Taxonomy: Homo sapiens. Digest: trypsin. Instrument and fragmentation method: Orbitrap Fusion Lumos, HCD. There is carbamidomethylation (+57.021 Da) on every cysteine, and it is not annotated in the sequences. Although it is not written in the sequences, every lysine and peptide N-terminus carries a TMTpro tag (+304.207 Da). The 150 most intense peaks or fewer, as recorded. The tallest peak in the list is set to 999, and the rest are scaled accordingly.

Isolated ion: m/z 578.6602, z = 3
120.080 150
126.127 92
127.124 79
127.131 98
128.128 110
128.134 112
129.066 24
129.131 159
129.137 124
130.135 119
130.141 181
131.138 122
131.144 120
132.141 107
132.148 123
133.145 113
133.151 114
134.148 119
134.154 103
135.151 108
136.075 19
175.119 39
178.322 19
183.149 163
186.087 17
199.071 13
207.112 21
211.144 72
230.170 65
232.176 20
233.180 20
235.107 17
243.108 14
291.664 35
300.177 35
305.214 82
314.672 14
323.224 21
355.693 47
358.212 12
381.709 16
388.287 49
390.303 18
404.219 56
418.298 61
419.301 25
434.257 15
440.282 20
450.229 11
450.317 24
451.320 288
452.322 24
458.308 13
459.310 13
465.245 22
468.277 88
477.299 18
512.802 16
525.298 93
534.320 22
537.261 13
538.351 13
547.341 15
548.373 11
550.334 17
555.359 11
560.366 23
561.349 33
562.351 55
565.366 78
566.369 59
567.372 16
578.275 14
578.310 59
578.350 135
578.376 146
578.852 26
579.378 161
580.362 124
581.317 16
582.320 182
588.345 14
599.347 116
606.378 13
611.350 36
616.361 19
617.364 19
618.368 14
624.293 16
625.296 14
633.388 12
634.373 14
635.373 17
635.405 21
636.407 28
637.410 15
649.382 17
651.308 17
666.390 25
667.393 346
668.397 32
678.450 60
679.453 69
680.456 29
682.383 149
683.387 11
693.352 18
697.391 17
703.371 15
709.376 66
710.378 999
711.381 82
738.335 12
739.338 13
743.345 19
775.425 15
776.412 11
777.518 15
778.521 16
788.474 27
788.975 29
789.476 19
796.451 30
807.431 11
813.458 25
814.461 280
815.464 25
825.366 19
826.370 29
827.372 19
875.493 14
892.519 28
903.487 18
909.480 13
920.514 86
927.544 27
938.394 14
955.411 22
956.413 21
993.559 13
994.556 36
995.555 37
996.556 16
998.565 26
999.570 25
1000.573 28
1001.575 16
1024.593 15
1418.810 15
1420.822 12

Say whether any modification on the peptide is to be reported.
No modifications to list.

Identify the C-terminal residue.
Lysine (K).

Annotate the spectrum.
b4 = 710.378, y3 = 667.393, y1 = 451.320, y4 = 814.461, b3 = 582.320, tag reporter = 130.141, int PL-CO = 183.149, tag reporter = 129.131, Imm-F = 120.080, a4 = 682.383, tag reporter = 129.137, y2 = 580.362, tag reporter = 132.148, tag reporter = 131.138, tag reporter = 131.144, tag reporter = 134.148, tag reporter = 130.135, tag reporter = 133.151, tag reporter = 133.145, tag reporter = 128.134, tag reporter = 128.128, tag reporter = 135.151, tag reporter = 132.141, tag reporter = 134.154, tag reporter = 127.131, b2 = 525.298, tag reporter = 126.127, b1 = 468.277, b6 = 920.514, b4 isotope = 711.381, tag ion = 305.214, tag reporter = 127.124, int PL = 211.144, y2-H2O = 562.351, y3 isotope = 668.397, y4-H2O = 796.451, a6 = 892.519, y5 = 927.544, y4 isotope = 815.464, y1 isotope = 452.322, int FS-CO = 207.112, a1 = 440.282, Imm-Y = 136.075, b4-NH3 = 693.352, b6-NH3 = 903.487, int GQ = 186.087, y3-H2O = 649.382, int FS = 235.107, y6++ = 512.802, y6 = 1024.593, int GGQ = 243.108, int PLF = 358.212, b5 = 807.431, a4 isotope = 683.387

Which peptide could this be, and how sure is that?
YGGQPLFSEK (confident)

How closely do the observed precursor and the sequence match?
We calculate m/z 578.6621, so the error is -3.3 ppm.

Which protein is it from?
Heterogeneous nuclear ribonucleoprotein U-like protein 2 (HNRNPUL2, Q1KMD3), residues 264 to 273.